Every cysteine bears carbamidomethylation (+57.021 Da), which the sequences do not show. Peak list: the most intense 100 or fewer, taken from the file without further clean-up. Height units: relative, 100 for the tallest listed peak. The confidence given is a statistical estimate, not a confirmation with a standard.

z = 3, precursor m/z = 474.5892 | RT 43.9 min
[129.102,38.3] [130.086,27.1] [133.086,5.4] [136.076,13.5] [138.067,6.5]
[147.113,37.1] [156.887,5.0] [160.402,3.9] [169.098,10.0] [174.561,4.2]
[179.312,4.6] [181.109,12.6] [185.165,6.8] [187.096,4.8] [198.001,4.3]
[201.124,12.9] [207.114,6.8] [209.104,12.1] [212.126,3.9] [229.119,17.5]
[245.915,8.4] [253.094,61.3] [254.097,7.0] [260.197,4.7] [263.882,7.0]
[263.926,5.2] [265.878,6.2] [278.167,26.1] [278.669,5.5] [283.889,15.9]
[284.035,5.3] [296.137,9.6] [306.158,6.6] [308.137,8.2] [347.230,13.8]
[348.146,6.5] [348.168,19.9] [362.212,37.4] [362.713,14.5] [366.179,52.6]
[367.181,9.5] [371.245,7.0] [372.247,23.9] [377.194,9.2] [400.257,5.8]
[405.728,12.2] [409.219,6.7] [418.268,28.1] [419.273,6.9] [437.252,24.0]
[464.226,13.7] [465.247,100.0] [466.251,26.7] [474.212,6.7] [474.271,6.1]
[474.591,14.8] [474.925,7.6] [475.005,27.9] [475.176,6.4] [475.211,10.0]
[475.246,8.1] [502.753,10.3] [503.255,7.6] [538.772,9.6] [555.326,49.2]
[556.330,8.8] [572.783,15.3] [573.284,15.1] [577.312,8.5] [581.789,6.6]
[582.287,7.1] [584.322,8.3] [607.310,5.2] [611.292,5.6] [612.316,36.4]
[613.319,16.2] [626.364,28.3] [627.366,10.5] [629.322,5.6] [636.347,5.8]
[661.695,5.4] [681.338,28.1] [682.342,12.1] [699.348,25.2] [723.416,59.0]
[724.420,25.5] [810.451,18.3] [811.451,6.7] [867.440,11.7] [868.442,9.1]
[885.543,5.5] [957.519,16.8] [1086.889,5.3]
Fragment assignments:
y1 +K 147.113
y2 +L 260.197
y3 +S 347.230
y4 +A 418.268
y5 +H 555.326
y5(2+) 278.167
y6 +A 626.364
y7 +P 723.416
y7(2+) 362.212
y8 +S 810.451
y8(2+) 405.728
y9 +F 957.519
b2 +HD 253.094
b3 +L 366.179
b4 +V 465.247
b5 +F 612.316
b6 +S 699.348
b8 +PA 867.440
b9(2+) +H 502.753
b11(2+) +AS 581.789
y1-H2O 129.102
y1-NH3 130.086
y4-H2O 400.257
y4-NH3(2+) 201.124
b3-H2O 348.168
b6-H2O 681.338
b11-H2O(2+) 572.783
b12-H2O(2+) 629.322
a4 437.252
a5 584.322
precursor(3+) 474.591
int(PA) 169.098
int(AH-CO) 181.109
int(AH) 209.104
int(DL) 229.119
int(HAS) 296.137
int(PAH) 306.158
int(PAHA) 377.194
int(HASL) 409.219
int(PAHAS) 464.226
int(PAHASL) 577.312
b2 13C 254.097
y5(2+) 13C 278.669
y7(2+) 13C 362.713
b3 13C 367.181
y4 13C 419.273
b4 13C 466.251
precursor(3+) 13C 474.925
b9(2+) 13C 503.255
y5 13C 556.330
b11-H2O(2+) 13C 573.284
b11(2+) 13C 582.287
b5 13C 613.319
y6 13C 627.366
b6-H2O 13C 682.342
y7 13C 724.420
y8 13C 811.451
b8 13C 868.442
Best candidate: HDLVFSPAHASLK
ID confidence: 99%
Alternatives: none in contention
Molecular formula: C65H100N18O18; Precursor error: -0.4 ppm; Matched intensity: 81%; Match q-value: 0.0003; Source protein: DNA2/NAM7 helicase, putative (PBANKA_1208600, A0A509AQH2); Residues: 201-213; Organism: Plasmodium berghei; Precursor neutral mass: 1420.746 Da; Order not fixed by the main ion series: H1-D2

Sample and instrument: This sample is of Plasmodium berghei ANKA origin. Recorded for this sample: strain: ANKA. Peptides were produced with trypsin as the protease. Instrument | Orbitrap Fusion Lumos.